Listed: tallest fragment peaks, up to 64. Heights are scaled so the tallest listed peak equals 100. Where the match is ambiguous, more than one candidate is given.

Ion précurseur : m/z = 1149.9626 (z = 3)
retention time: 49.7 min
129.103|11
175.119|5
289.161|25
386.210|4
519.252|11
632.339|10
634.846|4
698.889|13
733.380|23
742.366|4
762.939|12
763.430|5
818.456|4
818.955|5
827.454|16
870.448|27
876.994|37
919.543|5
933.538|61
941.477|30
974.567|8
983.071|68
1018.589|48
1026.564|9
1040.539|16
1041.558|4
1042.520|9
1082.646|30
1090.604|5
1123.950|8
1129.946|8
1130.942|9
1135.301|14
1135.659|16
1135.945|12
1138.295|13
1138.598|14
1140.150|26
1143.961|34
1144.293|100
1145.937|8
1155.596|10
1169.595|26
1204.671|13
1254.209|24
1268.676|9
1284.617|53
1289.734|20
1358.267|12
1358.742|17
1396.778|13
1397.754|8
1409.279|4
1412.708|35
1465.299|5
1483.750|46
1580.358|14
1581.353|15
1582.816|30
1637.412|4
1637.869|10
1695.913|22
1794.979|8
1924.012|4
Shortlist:
1. ATGRYYAMKILKKEVIVAKDEVAHTLTENR - 99%
Chemical formula: C153H255N43O45S
Organism: Homo sapiens
Neutral mass: 3446.866 Da
Residues the ladder does not order: A1-R4, Y5-K9, T27-E28
Identified fragments:
129.103|11 [n/a]
175.119|5 [y1]
289.161|25 [y2]
386.210|4 [b4]
519.252|11 [y4]
632.339|10 [y5]
634.846|4 [b11(2+)]
698.889|13 [b12(2+)]
733.380|23 [y6]
742.366|4 [y13(2+)]
762.939|12 [b13(2+)]
763.430|5 [n/a]
818.456|4 [b14-18(2+)]
818.955|5 [b14-17(2+)]
827.454|16 [b14(2+)]
870.448|27 [y7]
876.994|37 [b15(2+)]
919.543|5 [n/a]
933.538|61 [b16(2+)]
941.477|30 [y8]
974.567|8 [b17-17(2+)]
983.071|68 [b17(2+)]
1018.589|48 [b18(2+)]
1026.564|9 [y18(2+)]
1040.539|16 [y9]
1041.558|4 [n/a]
1042.520|9 [b9]
1082.646|30 [b19(2+)]
1090.604|5 [y19(2+)]
1123.950|8 [n/a]
1129.946|8 [n/a]
1130.942|9 [n/a]
1135.301|14 [n/a]
1135.659|16 [n/a]
1135.945|12 [n/a]
1138.295|13 [n/a]
1138.598|14 [n/a]
1140.150|26 [b20(2+)]
1143.961|34 [p-18(3+)]
1144.293|100 [p-17(3+)]
1145.937|8 [n/a]
1155.596|10 [b10]
1169.595|26 [y10]
1204.671|13 [b21(2+)]
1254.209|24 [b22(2+)]
1268.676|9 [b11]
1284.617|53 [y11]
1289.734|20 [b23(2+)]
1358.267|12 [b24(2+)]
1358.742|17 [n/a]
1396.778|13 [b12]
1397.754|8 [n/a]
1409.279|4 [n/a]
1412.708|35 [y12]
1465.299|5 [b26(2+)]
1483.750|46 [y13]
1580.358|14 [b28(2+)]
1581.353|15 [n/a]
1582.816|30 [y14]
1637.412|4 [b29(2+)]
1637.869|10 [n/a]
1695.913|22 [y15]
1794.979|8 [y16]
1924.012|4 [y17]

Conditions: Organism(s): Homo sapiens. The digestion used trypsin. Fragmentation = HCD.